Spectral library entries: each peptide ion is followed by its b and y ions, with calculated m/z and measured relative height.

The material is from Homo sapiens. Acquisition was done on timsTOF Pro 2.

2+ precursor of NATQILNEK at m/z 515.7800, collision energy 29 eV
287.14 <84> (b3)
390.20 <88> (y3)
503.28 <42> (y4)
616.37 <63> (y5)
641.36 <49> (b6)
744.43 <39> (y6)
755.40 <100> (b7)
845.47 <71> (y7)
884.45 <51> (b8)
916.51 <22> (y8)

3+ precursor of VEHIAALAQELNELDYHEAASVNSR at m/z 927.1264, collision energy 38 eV
366.18 <27> (b3)
479.26 <27> (b4)
485.74 <66> (y9^2+)
550.30 <40> (b5)
621.34 <49> (b6)
624.78 <62> (y11^2+)
704.37 <18> (y7)
734.42 <59> (b7)
802.87 <42> (y14^2+)
805.46 <20> (b8)
833.41 <25> (y8)
923.93 <53> (y16^2+)
987.96 <100> (y17^2+)
1023.48 <53> (y18^2+)
1038.51 <34> (b18^2+)
1080.02 <17> (y19^2+)
1115.54 <33> (y20^2+)
1133.53 <29> (y10)
1151.06 <53> (y21^2+)
1153.06 <36> (b21^2+)

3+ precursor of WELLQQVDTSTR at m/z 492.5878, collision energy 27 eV
316.13 <14> (b2)
429.21 <40> (b3)
464.25 <24> (y4)
524.28 <18> (y9^2+)
542.30 <31> (b4)
579.27 <100> (y5)
670.36 <8> (b5)
678.34 <33> (y6)
798.41 <17> (b6)
806.40 <10> (y7)
934.46 <9> (y8)
1047.54 <14> (y9)